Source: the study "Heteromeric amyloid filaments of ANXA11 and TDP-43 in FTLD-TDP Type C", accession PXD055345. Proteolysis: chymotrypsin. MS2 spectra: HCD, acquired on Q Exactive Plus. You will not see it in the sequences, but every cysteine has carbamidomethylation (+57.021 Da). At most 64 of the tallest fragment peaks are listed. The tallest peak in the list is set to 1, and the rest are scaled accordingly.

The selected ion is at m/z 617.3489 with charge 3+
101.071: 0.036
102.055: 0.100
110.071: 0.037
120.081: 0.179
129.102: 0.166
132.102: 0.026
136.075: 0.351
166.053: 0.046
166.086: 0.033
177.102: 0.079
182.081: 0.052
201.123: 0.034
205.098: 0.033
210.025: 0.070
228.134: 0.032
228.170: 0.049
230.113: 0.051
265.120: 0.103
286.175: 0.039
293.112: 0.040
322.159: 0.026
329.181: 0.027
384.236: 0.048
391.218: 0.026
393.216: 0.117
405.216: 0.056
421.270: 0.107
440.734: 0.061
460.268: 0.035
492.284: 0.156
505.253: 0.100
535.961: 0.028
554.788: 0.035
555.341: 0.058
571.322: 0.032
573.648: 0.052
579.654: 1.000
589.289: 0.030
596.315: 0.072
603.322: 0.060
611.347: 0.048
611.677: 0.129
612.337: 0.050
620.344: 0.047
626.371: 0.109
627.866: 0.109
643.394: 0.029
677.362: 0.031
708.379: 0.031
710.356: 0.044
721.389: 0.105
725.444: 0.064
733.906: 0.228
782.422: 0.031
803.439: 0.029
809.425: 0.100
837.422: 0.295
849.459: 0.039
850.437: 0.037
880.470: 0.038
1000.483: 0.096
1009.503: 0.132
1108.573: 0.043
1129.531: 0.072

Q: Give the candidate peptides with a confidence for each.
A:
- AGVRPDNVAEVVAGARRL [99%]

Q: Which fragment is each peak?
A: a2 at 101.071, Imm-E at 102.055, y1 at 132.102, b3 at 228.134, b4 at 384.236, b8 2+ at 405.216, y8 2+ at 421.270, b9 2+ at 440.734, b10 2+ at 505.253, b11 2+ at 554.788, b6 at 596.315, p-H2O 3+ at 611.347, p-NH3 3+ at 611.677, y6-NH3 at 626.371, y12 2+ at 627.866, y6 at 643.394, b7 at 710.356, y7-NH3 at 725.444, y14 2+ at 733.906, y15-NH3 2+ at 803.439, b8 at 809.425, b9 at 880.470, b10 at 1009.503, b11 at 1108.573

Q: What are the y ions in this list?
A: y1, y6, y8, y12 and y14.